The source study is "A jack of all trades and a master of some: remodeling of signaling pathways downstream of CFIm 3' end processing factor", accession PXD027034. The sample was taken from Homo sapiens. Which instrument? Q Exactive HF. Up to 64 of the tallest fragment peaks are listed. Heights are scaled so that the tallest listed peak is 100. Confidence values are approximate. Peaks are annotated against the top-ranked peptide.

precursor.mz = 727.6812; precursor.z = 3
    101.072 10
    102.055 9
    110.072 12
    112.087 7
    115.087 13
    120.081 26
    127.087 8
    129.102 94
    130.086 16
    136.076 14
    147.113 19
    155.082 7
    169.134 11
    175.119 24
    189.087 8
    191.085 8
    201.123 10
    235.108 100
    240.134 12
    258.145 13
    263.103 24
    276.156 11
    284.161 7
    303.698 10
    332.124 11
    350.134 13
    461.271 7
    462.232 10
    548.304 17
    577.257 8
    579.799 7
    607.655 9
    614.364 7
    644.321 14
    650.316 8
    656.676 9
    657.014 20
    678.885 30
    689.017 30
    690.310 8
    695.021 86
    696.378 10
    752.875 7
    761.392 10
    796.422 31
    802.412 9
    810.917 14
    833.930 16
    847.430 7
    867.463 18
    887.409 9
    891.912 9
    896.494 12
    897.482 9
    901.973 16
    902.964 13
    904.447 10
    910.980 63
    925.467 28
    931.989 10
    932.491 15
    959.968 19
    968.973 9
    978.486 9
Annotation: a2+ at 235.108, y1-H2O+ at 129.102, precursor-H3PO4+++ at 695.021, y16-H3PO4++ at 910.980, y7+ at 796.422, y8+ at 925.467, immonium F at 120.081, b2+ at 263.103, y1+ at 147.113, y16++ at 959.968, y15-H3PO4++ at 867.463, y5+ at 548.304, y1-NH3+ at 130.086, b11-H3PO4++ at 644.321, y14-H3PO4++ at 810.917, y2-H2O+ at 258.145, b3+ at 350.134, b3-H2O+ at 332.124, y2+ at 276.156, y13-H3PO4++ at 761.392, int SL at 201.123, b16-H3PO4++ at 904.447, immonium E at 102.055, b17-H3PO4++ at 968.973, b10-H3PO4++ at 579.799, y4+ at 461.271, b7+ at 847.430, immonium R-NH3 at 112.087
Peptide candidates:
1. DFSLVRENS[Phospho]KETFSGKEK | firm
Modified residues: phosphorylation on S9; Chemical formula: C91H146N25O35P; Calculated monoisotopic mass: 2180.0151 Da; Precursor mass error: +3.1 ppm; Source protein: Zinc finger MYM-type protein 4 (ZMYM4, Q5VZL5); Residues: 154-171; Protein's organism: Homo sapiens; Observed mass: 2180.022 Da